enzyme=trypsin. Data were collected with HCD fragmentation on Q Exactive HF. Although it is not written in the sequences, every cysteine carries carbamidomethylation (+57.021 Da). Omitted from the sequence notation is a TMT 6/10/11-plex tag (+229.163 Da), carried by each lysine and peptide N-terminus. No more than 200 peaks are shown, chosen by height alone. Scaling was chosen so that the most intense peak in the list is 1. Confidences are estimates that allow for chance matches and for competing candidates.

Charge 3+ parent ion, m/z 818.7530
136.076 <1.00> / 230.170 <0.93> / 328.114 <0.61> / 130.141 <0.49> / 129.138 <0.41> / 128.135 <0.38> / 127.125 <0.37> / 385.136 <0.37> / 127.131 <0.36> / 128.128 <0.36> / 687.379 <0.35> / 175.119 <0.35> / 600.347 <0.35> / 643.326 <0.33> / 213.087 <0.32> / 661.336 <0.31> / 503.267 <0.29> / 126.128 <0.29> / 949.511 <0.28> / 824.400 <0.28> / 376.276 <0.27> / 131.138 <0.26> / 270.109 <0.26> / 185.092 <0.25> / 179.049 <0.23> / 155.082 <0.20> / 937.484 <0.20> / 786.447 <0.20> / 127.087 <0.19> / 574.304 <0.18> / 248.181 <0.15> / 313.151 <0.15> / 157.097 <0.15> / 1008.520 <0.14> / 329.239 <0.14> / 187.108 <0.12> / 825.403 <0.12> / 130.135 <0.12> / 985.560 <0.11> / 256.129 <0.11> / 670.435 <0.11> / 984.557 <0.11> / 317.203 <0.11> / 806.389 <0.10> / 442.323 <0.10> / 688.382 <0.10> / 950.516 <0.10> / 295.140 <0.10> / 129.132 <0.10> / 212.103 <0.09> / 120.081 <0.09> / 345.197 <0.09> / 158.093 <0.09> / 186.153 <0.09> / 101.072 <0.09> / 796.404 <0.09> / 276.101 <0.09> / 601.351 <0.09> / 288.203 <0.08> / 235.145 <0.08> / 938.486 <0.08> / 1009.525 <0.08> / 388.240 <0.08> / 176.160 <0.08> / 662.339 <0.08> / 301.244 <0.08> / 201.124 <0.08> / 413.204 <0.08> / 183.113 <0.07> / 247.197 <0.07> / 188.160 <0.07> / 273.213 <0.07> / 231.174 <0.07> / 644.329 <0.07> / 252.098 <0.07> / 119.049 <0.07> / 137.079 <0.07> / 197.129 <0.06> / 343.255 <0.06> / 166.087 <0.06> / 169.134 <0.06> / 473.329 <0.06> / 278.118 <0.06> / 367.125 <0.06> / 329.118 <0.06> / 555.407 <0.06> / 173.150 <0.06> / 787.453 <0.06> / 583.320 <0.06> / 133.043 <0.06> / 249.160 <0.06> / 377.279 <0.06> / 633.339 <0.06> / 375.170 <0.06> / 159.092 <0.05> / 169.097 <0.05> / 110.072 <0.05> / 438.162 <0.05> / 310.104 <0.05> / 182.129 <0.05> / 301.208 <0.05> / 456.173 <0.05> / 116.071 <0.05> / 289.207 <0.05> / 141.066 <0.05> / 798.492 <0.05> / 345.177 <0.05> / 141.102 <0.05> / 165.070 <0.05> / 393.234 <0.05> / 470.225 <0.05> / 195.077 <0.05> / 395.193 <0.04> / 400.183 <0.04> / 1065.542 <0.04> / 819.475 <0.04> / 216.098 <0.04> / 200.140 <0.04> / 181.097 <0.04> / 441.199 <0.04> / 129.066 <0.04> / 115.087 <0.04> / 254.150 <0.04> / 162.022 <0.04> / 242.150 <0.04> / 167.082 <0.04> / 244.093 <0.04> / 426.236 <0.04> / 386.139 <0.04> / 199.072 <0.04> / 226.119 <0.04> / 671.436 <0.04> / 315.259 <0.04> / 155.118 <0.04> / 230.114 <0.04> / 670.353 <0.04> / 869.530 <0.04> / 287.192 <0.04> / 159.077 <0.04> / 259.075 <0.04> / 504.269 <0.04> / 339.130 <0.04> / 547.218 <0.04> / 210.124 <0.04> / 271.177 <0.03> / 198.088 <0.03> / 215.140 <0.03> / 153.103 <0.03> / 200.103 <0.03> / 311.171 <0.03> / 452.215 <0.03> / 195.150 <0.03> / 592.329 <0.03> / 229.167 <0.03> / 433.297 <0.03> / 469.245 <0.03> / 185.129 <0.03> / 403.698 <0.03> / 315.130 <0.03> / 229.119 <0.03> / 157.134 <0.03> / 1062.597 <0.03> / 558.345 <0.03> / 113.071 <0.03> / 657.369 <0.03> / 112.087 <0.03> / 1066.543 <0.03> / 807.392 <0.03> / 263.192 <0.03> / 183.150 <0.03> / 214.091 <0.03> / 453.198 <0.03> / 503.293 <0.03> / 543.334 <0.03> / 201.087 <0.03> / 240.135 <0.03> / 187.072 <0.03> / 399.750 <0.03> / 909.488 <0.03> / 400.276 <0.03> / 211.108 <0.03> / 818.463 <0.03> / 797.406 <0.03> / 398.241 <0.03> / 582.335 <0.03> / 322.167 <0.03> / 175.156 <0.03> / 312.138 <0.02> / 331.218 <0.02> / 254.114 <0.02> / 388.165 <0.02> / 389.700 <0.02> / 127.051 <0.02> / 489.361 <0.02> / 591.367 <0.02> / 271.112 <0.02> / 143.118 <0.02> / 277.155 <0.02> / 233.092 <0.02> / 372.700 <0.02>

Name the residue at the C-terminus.
Arginine (R).

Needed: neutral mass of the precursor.
The value is 2453.237 Da, the product of (m/z − 1.00728) and 3.

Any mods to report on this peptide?
No modifications to list.

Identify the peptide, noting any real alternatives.
SADASYLAGPDDIYVSPSQIR [0.99]

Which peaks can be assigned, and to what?
y1 175.119, y2 288.203, y4 503.293, y5 600.347, y6 687.379, y7 786.447, y8 949.511, y9 1062.597, b1 317.203, b2 388.240, b3 503.267, b4 574.304, b5 661.336, b6 824.400, b7 937.484, b8 1008.520, b9 1065.542, y1-NH3 158.093, y2-NH3 271.177, y5-H2O 582.335, y5-NH3 583.320, y6-NH3 670.353, b5-H2O 643.326, b6-H2O 806.389, a5 633.339, a6 796.404, a7 909.488, int AGP 226.119, int LAG 242.150, int GPD 270.109, int PSQ-H2O 295.140, int PSQ 313.151, int PDD 328.114, int GPDD 385.136, int SPSQ 400.183, int PSQI 426.236, int PDDI 441.199, imm Q 101.072, imm R-NH3 112.087, imm Y 136.076, intact tag 230.170, tag reporter 126.128, tag reporter 127.125, tag reporter 127.131, tag reporter 128.128, tag reporter 128.135, tag reporter 129.132, tag reporter 129.138, tag reporter 130.135, tag reporter 130.141, tag reporter 131.138, imm Y 13C 137.079, intact tag 13C 231.174, int GPD 13C 271.112, int PDD 13C 329.118, int GPDD 13C 386.139, b3 13C 504.269, y5 13C 601.351, b5-H2O 13C 644.329, b5 13C 662.339, y6 13C 688.382, y7 13C 787.453, a6 13C 797.406, b6-H2O 13C 807.392, b6 13C 825.403, b7 13C 938.486, y8 13C 950.516, b8 13C 1009.525, b9 13C 1066.543

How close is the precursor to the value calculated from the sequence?
The m/z calculates to 818.7499, so the error is +3.8 ppm.

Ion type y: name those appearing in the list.
y1, y2, y4, y5, y6, y7, y8 and y9.

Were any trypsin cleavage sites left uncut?
None were missed.